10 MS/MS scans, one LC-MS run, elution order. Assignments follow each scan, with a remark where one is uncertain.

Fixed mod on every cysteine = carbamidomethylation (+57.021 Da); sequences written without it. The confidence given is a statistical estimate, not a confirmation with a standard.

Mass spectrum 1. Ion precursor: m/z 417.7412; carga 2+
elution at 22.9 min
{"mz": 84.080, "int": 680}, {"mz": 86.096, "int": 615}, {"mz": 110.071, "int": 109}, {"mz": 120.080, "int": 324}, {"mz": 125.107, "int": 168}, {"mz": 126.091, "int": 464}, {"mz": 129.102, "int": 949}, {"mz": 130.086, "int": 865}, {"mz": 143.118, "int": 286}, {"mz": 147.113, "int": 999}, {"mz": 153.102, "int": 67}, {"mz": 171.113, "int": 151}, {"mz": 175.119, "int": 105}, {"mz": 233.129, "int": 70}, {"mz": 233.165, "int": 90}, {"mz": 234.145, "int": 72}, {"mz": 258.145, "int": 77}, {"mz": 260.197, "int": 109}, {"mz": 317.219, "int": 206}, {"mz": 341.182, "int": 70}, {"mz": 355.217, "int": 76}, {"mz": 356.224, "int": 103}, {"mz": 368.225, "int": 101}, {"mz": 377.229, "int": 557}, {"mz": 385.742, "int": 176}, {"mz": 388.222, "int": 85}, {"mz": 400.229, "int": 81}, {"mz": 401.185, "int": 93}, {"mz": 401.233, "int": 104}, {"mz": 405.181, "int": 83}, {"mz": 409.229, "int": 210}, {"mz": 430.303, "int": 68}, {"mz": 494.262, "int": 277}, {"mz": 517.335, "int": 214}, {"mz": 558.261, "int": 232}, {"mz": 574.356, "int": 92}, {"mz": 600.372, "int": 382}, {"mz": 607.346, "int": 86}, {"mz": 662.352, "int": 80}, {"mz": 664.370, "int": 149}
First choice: [+42.0106]-KM[+15.9949]SLGIK
Certainty: 0.90
Annotated peaks: {"147.113": "y1", "129.102": "y1-H2O", "130.086": "y1-NH3", "84.080": "imm K-NH3", "86.096": "imm L/I", "600.372": "y6-CH4SO", "143.118": "a1", "558.261": "b5-NH3", "517.335": "y5", "409.229": "parent-NH3^2", "317.219": "y3", "385.742": "parent-CH4SO^2", "171.113": "b1", "664.370": "y6", "260.197": "y2", "405.181": "b3", "258.145": "SLG internal", "341.182": "b3-CH4SO", "430.303": "y4"}

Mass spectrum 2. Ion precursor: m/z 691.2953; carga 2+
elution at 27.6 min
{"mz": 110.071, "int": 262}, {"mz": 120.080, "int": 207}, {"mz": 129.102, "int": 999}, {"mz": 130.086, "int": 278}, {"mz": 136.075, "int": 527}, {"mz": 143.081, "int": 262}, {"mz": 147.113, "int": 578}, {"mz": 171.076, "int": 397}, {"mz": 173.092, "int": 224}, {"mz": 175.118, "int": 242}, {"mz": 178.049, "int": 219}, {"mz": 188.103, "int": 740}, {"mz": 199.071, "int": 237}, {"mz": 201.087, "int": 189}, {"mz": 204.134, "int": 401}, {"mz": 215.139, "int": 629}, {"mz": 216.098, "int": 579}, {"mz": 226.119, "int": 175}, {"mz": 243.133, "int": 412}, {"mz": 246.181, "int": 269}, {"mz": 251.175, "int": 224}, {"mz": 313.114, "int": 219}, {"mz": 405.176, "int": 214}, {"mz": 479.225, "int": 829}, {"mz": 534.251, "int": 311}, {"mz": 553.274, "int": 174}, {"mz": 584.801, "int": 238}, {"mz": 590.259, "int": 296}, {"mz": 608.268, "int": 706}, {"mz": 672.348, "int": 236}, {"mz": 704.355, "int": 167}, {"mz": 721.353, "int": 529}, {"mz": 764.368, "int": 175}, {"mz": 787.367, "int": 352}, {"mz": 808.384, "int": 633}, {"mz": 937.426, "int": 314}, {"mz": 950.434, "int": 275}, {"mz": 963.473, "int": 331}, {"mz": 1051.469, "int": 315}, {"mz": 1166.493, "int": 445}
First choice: NTDNESLEGW[+31.9898]GK
Certainty: 0.90
Annotated peaks: {"129.102": "y1-H2O", "479.225": "y4", "188.103": "a2", "608.268": "y5", "808.384": "y7", "215.139": "LE-CO internal", "216.098": "b2", "147.113": "y1", "721.353": "y6", "1166.493": "y10", "243.133": "LE internal", "204.134": "y2", "1051.469": "y9", "937.426": "y8", "590.259": "y5-H2O", "130.086": "y1-NH3", "199.071": "b2-NH3", "313.114": "b3-H2O", "405.176": "y3-NH3"}

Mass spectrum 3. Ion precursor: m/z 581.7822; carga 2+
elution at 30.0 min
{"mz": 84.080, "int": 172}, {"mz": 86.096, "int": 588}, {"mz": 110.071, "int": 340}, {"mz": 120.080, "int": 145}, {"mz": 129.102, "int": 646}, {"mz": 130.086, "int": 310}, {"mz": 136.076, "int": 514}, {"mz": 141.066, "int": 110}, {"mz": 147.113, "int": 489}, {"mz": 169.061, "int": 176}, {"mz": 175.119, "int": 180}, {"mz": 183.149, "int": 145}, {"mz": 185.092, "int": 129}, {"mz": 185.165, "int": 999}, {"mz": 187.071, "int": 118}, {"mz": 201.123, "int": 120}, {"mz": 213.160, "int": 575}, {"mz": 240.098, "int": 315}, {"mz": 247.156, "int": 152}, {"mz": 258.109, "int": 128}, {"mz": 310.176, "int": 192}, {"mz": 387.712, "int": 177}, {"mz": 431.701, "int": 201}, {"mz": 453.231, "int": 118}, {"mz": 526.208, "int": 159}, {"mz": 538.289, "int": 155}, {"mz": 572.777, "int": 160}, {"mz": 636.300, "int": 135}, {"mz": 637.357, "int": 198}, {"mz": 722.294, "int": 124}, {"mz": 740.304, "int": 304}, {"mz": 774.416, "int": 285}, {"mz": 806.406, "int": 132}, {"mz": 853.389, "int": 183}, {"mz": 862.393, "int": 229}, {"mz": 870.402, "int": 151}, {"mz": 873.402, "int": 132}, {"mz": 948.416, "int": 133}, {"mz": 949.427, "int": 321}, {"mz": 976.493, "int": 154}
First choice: [+42.0106]-GSAMHVDLYK
Certainty: 0.85
Other candidates: another sequence or form (0.15)
Annotated peaks: {"129.102": "y1-H2O", "86.096": "imm L/I", "136.076": "imm Y", "147.113": "y1", "110.071": "imm H", "240.098": "b3-H2O", "130.086": "y1-NH3", "740.304": "b7", "774.416": "y6", "637.357": "y5", "310.176": "y2", "853.389": "b8", "387.712": "y6^2", "169.061": "b2-H2O", "84.080": "imm K-NH3", "572.777": "parent-H2O^2", "526.208": "b5", "538.289": "y4", "976.493": "y8", "258.109": "b3", "722.294": "b7-H2O", "187.071": "b2", "453.231": "y7^2"}

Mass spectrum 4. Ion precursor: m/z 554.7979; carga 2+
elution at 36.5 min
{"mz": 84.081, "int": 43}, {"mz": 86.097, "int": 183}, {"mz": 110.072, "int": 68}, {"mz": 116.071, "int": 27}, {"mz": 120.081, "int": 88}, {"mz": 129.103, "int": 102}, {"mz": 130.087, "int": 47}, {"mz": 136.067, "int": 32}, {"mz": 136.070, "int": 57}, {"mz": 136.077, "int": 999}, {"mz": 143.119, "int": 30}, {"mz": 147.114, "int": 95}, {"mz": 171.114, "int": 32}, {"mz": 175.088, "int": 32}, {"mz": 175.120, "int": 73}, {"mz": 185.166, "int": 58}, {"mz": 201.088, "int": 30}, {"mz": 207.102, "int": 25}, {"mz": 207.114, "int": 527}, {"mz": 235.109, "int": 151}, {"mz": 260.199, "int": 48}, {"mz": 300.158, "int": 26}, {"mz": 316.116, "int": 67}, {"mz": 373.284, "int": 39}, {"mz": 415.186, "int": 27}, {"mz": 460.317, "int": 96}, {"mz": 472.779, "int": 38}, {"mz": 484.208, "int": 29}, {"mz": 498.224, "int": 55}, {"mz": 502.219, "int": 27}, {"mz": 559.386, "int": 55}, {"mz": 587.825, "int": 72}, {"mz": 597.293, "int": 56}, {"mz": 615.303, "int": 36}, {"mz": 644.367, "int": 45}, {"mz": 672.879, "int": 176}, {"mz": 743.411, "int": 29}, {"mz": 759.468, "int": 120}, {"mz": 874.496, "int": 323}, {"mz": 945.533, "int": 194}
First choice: YADGE[+14.0157]VSLIK
Certainty: 0.85
Other candidates: another sequence or form (0.15)
Annotated peaks: {"136.077": "imm Y", "207.114": "a2", "874.496": "y8", "945.533": "y9", "86.097": "imm L/I", "235.109": "b2", "759.468": "y7", "129.103": "y1-H2O", "460.317": "y4", "147.114": "y1", "316.116": "DGE[+14.0157] internal", "559.386": "y5", "260.199": "y2", "130.087": "y1-NH3", "84.081": "imm K-NH3", "373.284": "y3", "201.088": "GE[+14.0157] internal", "415.186": "DGE[+14.0157]V internal", "300.158": "GE[+14.0157]V internal"}

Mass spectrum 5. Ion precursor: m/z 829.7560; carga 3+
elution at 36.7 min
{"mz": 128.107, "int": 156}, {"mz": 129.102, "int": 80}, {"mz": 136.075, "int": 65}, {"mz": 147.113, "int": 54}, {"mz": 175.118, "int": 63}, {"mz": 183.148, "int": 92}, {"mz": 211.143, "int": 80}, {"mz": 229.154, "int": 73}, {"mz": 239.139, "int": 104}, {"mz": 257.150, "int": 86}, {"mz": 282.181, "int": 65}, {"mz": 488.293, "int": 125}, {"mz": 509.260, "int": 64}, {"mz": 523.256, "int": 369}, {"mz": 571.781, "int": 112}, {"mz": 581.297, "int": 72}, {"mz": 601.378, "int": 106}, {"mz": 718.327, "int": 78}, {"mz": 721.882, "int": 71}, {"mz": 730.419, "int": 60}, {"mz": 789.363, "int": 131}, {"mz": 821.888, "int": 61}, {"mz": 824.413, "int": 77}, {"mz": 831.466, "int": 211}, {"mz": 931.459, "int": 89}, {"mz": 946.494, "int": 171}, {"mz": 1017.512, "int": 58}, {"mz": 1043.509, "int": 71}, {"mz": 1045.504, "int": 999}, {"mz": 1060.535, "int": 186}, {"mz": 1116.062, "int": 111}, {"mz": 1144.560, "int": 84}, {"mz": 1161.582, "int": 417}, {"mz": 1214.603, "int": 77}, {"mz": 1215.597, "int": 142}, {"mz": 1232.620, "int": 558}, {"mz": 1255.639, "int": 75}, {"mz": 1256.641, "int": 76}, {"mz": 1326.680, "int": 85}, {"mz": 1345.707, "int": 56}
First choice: [+42.0106]-LTAGGRGEFNPLATNDTELGKQR
Certainty: 0.85
Other candidates: another sequence or form (0.15)
Annotated peaks: {"1045.504": "b10", "1232.620": "y11", "1161.582": "y10", "523.256": "b10^2", "831.466": "y7", "1060.535": "y9", "946.494": "y8", "128.107": "a1", "1215.597": "y11-NH3", "488.293": "y4", "571.781": "b11^2", "1116.062": "y21^2", "601.378": "y5", "239.139": "b2-H2O", "183.148": "PL-CO internal", "931.459": "b9", "257.150": "b2", "1326.680": "b13", "1144.560": "y10-NH3", "211.143": "PL internal", "1214.603": "y11-H2O", "1256.641": "b12+i", "1255.639": "b12", "229.154": "a2", "581.297": "y10^2", "721.882": "y13^2", "1043.509": "y9-NH3", "282.181": "PLA internal", "175.118": "y1", "730.419": "y6", "1017.512": "a10", "1345.707": "y12"}

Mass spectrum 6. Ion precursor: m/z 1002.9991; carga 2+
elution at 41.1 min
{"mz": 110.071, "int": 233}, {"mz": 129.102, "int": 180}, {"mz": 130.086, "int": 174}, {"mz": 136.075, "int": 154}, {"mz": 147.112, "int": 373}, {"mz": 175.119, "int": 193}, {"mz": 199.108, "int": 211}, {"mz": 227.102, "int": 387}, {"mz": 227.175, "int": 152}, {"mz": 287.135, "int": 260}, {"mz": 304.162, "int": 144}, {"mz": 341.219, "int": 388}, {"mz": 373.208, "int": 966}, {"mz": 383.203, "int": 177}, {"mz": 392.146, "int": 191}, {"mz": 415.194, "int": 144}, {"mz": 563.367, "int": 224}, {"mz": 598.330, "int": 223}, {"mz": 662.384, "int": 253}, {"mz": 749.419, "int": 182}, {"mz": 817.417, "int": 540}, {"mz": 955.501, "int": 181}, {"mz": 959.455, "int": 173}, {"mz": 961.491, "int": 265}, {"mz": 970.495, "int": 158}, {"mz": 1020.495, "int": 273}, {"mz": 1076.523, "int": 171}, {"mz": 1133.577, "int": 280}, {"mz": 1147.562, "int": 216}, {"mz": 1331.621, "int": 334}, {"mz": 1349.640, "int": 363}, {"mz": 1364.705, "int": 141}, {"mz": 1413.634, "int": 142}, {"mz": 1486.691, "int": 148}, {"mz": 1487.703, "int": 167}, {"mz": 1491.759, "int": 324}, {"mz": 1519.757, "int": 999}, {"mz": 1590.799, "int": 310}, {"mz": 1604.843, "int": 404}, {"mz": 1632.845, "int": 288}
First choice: TGQQPEN[+0.9840]ATNTIFVQDIK
Certainty: 0.45
Other candidates: TGQQPENATN[+0.9840]TIFVQDIK (0.30); another sequence or form (0.25)
Too few site-determining ions to place the modification firmly.
Annotated peaks for the leading candidate: {"147.112": "y1", "1590.799": "y14", "287.135": "b3", "749.419": "y6", "129.102": "y1-H2O", "130.086": "y1-NH3", "415.194": "b4", "1364.705": "y12"}

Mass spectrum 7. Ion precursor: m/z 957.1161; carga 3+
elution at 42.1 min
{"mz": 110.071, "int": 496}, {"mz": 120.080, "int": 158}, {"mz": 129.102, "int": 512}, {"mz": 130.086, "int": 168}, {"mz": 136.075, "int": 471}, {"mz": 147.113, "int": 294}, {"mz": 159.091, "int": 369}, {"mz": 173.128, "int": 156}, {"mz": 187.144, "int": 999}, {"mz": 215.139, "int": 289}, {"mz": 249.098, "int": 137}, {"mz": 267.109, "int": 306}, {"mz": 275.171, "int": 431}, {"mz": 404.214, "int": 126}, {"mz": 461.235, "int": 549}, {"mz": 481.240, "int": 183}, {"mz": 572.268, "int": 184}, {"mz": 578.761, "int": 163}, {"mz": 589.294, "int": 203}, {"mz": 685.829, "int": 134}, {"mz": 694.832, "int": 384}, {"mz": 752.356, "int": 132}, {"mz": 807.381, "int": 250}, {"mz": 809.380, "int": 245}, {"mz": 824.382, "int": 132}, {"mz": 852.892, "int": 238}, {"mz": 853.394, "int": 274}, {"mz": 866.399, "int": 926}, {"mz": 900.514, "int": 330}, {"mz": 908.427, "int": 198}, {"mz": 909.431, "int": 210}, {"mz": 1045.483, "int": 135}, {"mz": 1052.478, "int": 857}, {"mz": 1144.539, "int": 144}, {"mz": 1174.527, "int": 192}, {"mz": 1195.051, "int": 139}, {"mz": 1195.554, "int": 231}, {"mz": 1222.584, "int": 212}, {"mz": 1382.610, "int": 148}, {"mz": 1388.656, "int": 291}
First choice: TIEHTGFRPSFDVCGIWGGYQGEGAK
Certainty: 0.99
Annotated peaks: {"187.144": "a2", "866.399": "y9", "1052.478": "y10", "461.235": "y5", "129.102": "y1-H2O", "110.071": "imm H", "136.075": "imm Y", "275.171": "y3", "694.832": "b12^2", "159.091": "imm W", "267.109": "EH internal", "147.113": "y1", "1388.656": "b12", "215.139": "b2", "853.394": "b15^2+i", "809.380": "y8", "852.892": "b15^2", "1195.554": "y22^2+i", "1222.584": "y12", "909.431": "b16^2", "589.294": "y6", "572.268": "y6-NH3", "481.240": "b4", "130.086": "y1-NH3", "120.080": "imm F", "1382.610": "y13", "1144.539": "y21^2", "1195.051": "y22^2", "249.098": "EH-H2O internal", "685.829": "b12-H2O^2", "824.382": "b14^2", "752.356": "y7", "404.214": "y4"}

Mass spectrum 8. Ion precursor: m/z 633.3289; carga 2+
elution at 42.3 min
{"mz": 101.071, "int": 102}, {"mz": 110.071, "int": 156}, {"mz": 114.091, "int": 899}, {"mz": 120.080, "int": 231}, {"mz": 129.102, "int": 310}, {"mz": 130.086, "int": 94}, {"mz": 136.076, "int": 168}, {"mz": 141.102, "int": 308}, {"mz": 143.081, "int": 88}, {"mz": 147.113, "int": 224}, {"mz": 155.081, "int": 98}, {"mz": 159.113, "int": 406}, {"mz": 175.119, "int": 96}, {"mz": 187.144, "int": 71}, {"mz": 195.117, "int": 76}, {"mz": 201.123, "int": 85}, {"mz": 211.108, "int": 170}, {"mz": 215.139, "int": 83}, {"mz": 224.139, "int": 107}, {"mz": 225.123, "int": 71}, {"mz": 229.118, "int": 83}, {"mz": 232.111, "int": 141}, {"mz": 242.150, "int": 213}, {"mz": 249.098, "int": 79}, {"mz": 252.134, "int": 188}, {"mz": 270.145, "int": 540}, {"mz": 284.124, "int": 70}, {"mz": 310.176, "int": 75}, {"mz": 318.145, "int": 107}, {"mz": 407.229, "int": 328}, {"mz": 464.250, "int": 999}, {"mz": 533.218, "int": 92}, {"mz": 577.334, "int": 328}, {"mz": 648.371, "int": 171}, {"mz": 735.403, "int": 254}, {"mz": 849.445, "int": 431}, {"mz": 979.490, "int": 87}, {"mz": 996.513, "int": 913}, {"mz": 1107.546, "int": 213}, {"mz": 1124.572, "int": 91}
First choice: [+42.0106]-VQFNSAIGPYK
Certainty: 0.85
Other candidates: another sequence or form (0.15)
Annotated peaks: {"464.250": "y4", "996.513": "y9", "114.091": "a1", "270.145": "b2", "849.445": "y8", "577.334": "y5", "407.229": "y3", "129.102": "y1-H2O", "735.403": "y7", "120.080": "imm F", "147.113": "y1", "1107.546": "y10-NH3", "242.150": "a2", "252.134": "b2-H2O", "648.371": "y6", "136.076": "imm Y", "318.145": "GPY internal", "101.071": "imm Q", "155.081": "GP internal", "130.086": "y1-NH3", "1124.572": "y10", "979.490": "y9-NH3", "310.176": "y2"}

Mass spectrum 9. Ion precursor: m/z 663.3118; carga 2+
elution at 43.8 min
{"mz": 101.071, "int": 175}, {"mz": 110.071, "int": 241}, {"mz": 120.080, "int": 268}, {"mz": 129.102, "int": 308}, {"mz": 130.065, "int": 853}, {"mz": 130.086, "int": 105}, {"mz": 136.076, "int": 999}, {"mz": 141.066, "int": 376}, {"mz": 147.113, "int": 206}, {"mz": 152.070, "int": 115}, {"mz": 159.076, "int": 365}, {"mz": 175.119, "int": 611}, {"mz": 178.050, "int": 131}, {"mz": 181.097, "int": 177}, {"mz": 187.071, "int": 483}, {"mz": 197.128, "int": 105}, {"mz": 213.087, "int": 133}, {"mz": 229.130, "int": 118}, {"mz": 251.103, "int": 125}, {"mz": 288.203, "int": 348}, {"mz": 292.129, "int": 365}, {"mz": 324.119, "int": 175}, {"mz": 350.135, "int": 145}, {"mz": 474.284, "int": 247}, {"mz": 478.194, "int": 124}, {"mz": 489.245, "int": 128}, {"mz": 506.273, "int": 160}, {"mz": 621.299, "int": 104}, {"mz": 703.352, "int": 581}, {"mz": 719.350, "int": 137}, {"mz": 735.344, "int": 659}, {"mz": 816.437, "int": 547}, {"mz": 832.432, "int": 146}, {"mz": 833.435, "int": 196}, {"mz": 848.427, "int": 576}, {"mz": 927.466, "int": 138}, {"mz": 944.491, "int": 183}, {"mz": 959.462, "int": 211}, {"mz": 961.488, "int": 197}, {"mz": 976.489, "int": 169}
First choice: ADYQINDW[+31.9898]LR
Certainty: 0.90
Annotated peaks: {"136.076": "imm Y", "735.344": "y5", "175.119": "y1", "848.427": "y6", "187.071": "b2", "159.076": "a2", "292.129": "YQ internal", "288.203": "y2", "959.462": "y7-NH3", "101.071": "imm Q", "976.489": "y7", "506.273": "y3", "350.135": "b3", "489.245": "y3-NH3", "478.194": "b4", "621.299": "y4"}

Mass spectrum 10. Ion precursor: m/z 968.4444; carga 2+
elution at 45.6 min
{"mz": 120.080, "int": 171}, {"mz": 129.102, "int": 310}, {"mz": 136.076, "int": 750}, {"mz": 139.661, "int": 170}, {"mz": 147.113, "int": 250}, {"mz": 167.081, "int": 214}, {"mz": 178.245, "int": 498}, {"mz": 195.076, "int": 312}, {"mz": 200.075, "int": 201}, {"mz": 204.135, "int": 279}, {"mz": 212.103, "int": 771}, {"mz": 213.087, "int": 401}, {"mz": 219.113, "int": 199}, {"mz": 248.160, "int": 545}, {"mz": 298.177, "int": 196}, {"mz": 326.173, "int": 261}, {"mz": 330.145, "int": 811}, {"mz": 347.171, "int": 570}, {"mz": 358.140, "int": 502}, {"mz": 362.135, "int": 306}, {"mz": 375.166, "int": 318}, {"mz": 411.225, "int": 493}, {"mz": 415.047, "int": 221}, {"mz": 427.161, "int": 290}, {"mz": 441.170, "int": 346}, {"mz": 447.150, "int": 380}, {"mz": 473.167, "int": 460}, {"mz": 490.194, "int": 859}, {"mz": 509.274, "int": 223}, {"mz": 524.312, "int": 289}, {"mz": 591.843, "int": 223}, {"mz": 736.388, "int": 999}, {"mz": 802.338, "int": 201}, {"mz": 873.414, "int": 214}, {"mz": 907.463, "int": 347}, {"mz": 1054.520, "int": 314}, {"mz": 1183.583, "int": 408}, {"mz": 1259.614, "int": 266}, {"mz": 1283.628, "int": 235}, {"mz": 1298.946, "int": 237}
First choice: [+26.0157]-QGYDYTGAFGNPDIYTK
Certainty: 0.85
Other candidates: another sequence or form (0.15)
Annotated peaks: {"736.388": "y6", "490.194": "b4", "212.103": "b2", "136.076": "imm Y", "347.171": "a3", "248.160": "y2", "358.140": "b3-NH3", "411.225": "y3", "473.167": "b4-NH3", "213.087": "PD internal", "907.463": "y8", "375.166": "b3", "1054.520": "y9", "195.076": "b2-NH3", "129.102": "y1-H2O", "524.312": "y4", "326.173": "PDI internal", "147.113": "y1", "1283.628": "y12", "219.113": "AF internal", "120.080": "imm F"}

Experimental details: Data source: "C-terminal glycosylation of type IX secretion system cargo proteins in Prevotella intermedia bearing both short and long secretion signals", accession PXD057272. In terms of species, the sample is from Prevotella intermedia ATCC 25611 = DSM 20706. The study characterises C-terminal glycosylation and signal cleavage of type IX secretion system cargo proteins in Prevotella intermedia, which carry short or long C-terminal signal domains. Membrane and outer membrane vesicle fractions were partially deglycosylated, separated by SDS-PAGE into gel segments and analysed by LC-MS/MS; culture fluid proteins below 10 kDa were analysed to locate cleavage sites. Sample details: strain: ATCC 25611; medium: brain-heart infusion and tryptic soy broth with hemin, vitamin K and cysteine; time: 24 h growth. The sample was digested using trypsin. These spectra were measured on Orbitrap Fusion Lumos.